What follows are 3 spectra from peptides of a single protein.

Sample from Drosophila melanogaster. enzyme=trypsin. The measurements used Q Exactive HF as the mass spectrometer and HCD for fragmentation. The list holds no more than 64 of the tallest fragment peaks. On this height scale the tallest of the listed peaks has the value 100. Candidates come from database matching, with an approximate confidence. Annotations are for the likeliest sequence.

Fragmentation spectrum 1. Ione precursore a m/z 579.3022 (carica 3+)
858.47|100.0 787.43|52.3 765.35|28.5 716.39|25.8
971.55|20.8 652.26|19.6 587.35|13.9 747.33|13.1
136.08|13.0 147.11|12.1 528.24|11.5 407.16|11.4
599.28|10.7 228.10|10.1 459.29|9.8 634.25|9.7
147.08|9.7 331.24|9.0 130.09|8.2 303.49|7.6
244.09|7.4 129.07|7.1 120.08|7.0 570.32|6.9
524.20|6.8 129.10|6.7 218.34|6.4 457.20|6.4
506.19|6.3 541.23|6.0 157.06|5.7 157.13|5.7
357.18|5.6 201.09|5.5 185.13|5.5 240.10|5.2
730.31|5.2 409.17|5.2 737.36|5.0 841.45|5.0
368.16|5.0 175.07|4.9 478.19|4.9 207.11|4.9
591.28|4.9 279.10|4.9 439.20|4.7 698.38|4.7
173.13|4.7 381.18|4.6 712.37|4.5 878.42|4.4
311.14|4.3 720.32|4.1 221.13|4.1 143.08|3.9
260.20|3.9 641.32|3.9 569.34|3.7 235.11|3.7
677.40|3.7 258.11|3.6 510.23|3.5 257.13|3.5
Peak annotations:
ion	m/z
y1+	147.11
y2+	260.20
y3+	331.24
y4+	459.29
y5+	587.35
y6+	716.39
y7+	787.43
y8+	858.47
y9+	971.55
b2+	175.07
b4+	409.17
b5+	524.20
b6+	652.26
b7+	765.35
b8+	878.42
y1-H2O+	129.10
y1-NH3+	130.09
y5-NH3+	570.32
y6-H2O+	698.38
y8-NH3+	841.45
b2-H2O+	157.06
b3-H2O+	228.10
b5-H2O+	506.19
b6-H2O+	634.25
b7-H2O+	747.33
a2+	147.08
a4+	381.18
int AA	143.08
int IA-CO	157.13
int IA	185.13
int AE	201.09
int AY-CO	207.11
int AY	235.11
int EQ-H2O	240.10
int DQ	244.09
int QQ	257.13
int EQ	258.11
int YD	279.10
int DQL	357.18
int YDQ	407.16
int AEQQ	457.20
int AYDQ	478.19
Imm-Y	136.08
Possible identities:
1. SSAYDQLIAAEQQAIK [0.99]

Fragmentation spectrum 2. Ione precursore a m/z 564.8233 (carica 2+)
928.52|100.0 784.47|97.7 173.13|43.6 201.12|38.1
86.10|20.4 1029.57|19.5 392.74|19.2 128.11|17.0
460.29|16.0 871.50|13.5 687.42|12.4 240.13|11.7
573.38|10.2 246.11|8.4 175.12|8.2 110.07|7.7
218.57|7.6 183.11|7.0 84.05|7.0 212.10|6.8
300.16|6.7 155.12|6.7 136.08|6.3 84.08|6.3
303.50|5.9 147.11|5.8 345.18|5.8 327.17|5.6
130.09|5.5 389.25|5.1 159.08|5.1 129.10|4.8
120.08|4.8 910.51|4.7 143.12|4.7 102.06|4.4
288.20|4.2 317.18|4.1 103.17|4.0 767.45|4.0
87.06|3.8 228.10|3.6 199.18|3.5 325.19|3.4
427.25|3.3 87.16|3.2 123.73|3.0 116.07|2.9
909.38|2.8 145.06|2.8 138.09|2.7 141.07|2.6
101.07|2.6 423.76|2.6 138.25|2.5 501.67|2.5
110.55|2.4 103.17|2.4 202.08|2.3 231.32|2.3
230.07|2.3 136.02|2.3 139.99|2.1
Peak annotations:
ion	m/z
y1+	175.12
y2+	288.20
y3+	389.25
y4+	460.29
y5+	573.38
y6+	687.42
y7+	784.47
y7++	392.74
y8+	871.50
y9+	928.52
y10+	1029.57
b2+	201.12
b4+	345.18
y7-NH3+	767.45
y8-H2O++	427.25
y9-H2O+	910.51
b2-H2O+	183.11
b3-H2O+	240.13
b4-H2O+	327.17
a2+	173.13
a4+	317.18
int TG-H2O	141.07
int GS	145.06
int TG	159.08
int PN	212.10
int TGS-H2O	228.10
int TGS	246.11
int PNL	325.19
Imm-L/I	86.10
Imm-N	87.06
Possible identities:
1. VTGSPNLATLR [0.99]

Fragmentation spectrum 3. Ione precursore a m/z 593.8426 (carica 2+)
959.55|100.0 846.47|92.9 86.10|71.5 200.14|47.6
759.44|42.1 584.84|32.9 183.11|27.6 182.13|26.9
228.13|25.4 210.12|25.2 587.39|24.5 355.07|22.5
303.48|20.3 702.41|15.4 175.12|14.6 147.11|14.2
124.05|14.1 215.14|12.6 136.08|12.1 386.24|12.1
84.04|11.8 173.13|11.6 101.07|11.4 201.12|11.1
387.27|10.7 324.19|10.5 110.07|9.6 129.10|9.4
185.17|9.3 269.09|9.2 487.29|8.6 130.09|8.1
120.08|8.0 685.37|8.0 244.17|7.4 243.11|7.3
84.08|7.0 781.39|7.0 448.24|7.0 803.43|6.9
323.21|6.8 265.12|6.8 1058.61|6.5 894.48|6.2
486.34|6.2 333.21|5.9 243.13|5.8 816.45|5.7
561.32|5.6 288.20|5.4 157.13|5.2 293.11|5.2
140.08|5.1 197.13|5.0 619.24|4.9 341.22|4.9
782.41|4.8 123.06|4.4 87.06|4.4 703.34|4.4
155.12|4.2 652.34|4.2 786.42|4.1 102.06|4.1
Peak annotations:
ion	m/z
y1+	175.12
y2+	288.20
y3+	387.27
y4+	486.34
y5+	587.39
y6+	702.41
y7+	759.44
y8+	846.47
y9+	959.55
b2+	228.13
b3+	341.22
b2-H2O+	210.12
b3-H2O+	323.21
b3-NH3+	324.19
b8-H2O+	782.41
a1+	101.07
a2+	200.14
parent-H2O++	584.84
int LS-CO	173.13
int LS-H2O	183.11
int LS	201.12
Imm-Q-NH3	84.04
Imm-L/I	86.10
Possible identities:
1. QVLSGDTVVIR [0.99]

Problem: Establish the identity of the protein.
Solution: Staphylococcal nuclease domain-containing protein 1 (Tudor-SN, Q9W0S7).

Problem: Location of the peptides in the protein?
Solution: QVLSGDTVVIR (31-41), SSAYDQLIAAEQQAIK (482-497), VTGSPNLATLR (852-862).

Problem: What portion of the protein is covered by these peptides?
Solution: 38 of its 926 residues (4%).